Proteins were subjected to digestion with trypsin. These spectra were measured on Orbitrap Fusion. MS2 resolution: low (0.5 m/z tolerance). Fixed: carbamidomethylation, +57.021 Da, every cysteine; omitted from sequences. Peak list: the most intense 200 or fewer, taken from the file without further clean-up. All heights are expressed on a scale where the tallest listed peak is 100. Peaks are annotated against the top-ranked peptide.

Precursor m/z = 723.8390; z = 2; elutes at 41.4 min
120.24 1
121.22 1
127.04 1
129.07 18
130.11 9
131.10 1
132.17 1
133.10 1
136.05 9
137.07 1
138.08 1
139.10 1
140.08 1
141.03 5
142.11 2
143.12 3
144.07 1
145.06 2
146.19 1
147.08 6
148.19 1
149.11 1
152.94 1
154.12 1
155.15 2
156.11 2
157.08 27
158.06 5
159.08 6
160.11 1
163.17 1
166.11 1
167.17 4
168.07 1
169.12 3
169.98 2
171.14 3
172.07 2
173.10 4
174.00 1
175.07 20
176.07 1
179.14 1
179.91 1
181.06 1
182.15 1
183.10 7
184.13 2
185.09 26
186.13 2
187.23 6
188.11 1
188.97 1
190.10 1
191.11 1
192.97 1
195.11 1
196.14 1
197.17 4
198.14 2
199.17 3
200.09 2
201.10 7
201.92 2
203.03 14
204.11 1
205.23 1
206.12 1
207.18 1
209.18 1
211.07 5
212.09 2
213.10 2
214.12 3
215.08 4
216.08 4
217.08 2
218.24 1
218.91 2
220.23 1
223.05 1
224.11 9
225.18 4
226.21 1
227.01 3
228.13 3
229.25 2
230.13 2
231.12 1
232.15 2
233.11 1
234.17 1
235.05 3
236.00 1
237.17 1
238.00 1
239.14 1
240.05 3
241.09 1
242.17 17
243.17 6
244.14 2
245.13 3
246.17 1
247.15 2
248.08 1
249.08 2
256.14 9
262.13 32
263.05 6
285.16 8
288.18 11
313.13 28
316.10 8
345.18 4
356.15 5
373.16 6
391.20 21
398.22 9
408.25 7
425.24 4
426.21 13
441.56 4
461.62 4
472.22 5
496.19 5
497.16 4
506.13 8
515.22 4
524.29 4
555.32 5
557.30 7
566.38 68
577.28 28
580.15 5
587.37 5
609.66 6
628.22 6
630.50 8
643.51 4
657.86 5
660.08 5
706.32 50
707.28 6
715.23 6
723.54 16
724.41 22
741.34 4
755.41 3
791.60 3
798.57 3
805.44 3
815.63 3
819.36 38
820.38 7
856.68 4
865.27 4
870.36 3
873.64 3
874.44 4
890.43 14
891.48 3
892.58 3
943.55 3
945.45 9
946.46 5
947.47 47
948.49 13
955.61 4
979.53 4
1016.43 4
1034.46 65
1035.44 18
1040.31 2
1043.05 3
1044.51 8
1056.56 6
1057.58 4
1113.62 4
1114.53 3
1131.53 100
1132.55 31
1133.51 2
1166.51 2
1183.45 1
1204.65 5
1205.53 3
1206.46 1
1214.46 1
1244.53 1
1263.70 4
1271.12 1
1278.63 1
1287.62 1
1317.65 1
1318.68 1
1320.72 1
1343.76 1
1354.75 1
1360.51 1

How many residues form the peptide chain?
14 residues long.

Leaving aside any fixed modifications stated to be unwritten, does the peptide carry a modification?
No, there is none to report.

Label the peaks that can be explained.
262.13 y2 +SR; 391.20 y3 +E; 506.13 y4 +D; 577.28 y5 +A; 706.32 y6 +E; 819.36 y7 +L; 890.43 y8 +A; 947.47 y9 +G; 1034.46 y10 +S; 1131.53 y11 +P; 566.38 y11²⁺; 203.03 b2 +SD; 316.10 b3 +I; 557.30 b6 +PSG; 628.22 b7 +A; 741.34 b8 +L; 870.36 b9 +E; 1056.56 b11 +AD; 157.08 y1-H2O; 245.13 y2-NH3; 373.16 y3-H2O; 1016.43 y10-H2O; 185.09 b2-H2O; 288.18 a3; 472.22 a5; 175.07 a2 or y1; 707.28 y6+i; 820.38 y7+i; 891.48 y8+i; 948.49 y9+i; 1035.44 y10+i; 1057.58 b11+i; 1132.55 y11+i

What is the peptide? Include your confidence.
SDIPSGALEADESR (0.99)

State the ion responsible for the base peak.
The peak at m/z 1131.53 is y11: the last 11 residues (PSGALEADESR), charge 1+.

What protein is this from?
Galactofuranosyltransferase GlfT2 (glfT2, A0R628), residues 2 to 15.